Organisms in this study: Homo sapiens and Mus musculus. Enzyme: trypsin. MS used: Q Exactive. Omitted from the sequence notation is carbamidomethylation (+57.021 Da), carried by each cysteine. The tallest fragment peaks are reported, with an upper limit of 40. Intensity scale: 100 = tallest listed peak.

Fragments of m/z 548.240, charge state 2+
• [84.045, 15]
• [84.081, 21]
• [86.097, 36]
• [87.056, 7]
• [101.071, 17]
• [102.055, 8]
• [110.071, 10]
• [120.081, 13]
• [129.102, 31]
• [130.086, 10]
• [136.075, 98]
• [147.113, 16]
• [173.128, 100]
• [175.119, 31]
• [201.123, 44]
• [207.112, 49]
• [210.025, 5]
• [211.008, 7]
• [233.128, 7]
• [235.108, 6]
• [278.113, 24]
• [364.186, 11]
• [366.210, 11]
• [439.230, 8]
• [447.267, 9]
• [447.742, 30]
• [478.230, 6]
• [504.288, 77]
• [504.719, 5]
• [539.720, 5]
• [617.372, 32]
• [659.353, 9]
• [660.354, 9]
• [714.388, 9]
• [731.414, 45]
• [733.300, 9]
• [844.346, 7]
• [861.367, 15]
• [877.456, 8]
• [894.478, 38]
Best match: SFQDYTGQK plus a sodium ion in place of a proton (+21.982 Da), site not determined
Assignment confidence: 0.75
Competing matches: another sequence or form [0.25]
Labelled peaks: 84.045 (Imm-Q-17), 84.081 (Imm-K-17), 101.071 (Imm-Q), 120.081 (Imm-F), 129.102 (y1-18), 130.086 (y1-17), 136.075 (Imm-Y), 147.113 (y1), 207.112 (a2), 235.108 (b2), 504.719 (y8^2), 539.720 (precursor-17^2), 733.300 (y6), 844.346 (y7-17), 861.367 (y7)